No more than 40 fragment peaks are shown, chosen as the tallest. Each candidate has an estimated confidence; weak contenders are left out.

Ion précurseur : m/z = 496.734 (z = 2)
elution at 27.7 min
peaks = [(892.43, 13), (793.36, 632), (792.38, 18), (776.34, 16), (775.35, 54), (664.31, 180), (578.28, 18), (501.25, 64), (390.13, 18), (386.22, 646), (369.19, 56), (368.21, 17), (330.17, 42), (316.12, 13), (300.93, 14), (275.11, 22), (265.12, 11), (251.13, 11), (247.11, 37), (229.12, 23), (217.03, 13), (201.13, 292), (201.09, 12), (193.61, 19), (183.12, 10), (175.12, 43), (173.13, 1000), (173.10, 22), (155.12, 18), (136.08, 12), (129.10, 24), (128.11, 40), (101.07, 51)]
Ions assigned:
ion	m/z
y7-NH3	775.35
y1	175.12
y6-H2O²⁺	330.17
a2	173.10
y5	578.28
y7	792.38
b3	316.12
b2	201.09
Assignment: AEDVTGNMR
Estimated probability: 90%
Close rivals: none in contention
PTMs: none | Share of listed intensity explained: 6% | Cleavages seen: 4 of 8 | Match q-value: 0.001 | Precursor neutral mass: 991.453 Da | Order not shown by the fragments: A1-E2, T5-M8
Further peaks fit a co-eluting peptide: TVEYDPNR [z=2] - b2 201.13, y3 386.22, y4 501.25, y5 664.31, y6 793.36, y7 892.43

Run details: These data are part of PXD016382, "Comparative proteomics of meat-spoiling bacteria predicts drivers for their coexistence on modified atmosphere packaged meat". Sample conditions: material: bacterial cells; medium: meat simulation medium; time: exponential growth phase. Digestion was done with trypsin. Spectra were acquired by HCD fragmentation; the instrument was Q Exactive HF-X.